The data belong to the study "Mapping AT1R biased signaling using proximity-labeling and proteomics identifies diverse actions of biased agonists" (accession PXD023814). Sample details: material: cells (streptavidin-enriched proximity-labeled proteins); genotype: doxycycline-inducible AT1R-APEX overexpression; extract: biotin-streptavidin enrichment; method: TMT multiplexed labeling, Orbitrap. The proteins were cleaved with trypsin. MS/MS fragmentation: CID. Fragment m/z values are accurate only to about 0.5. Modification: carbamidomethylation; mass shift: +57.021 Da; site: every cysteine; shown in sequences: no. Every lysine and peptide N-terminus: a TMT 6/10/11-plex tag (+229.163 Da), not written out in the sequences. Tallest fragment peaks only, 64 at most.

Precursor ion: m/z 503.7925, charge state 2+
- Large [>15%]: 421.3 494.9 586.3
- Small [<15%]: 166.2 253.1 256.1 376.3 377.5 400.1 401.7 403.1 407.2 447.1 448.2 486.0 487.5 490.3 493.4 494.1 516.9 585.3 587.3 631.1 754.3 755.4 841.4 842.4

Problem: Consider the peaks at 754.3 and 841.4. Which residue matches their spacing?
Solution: The distance between the peaks is 87.1, which fits the residue mass of serine (S), 87.0.

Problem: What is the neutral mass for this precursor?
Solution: The value is 1005.570 Da, the product of (m/z − 1.00728) and 2.

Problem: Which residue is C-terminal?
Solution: F = phenylalanine.

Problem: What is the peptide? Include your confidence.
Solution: AVSVPASF (secure)

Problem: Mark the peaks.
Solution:
mz,ion
166.2,y1
253.1,y2
403.1,y4-H2O
421.3,y4
494.9,precursor-H2O^2+
586.3,b4
587.3,b4 iso1
754.3,b6
755.4,b6 iso1
841.4,b7
842.4,b7 iso1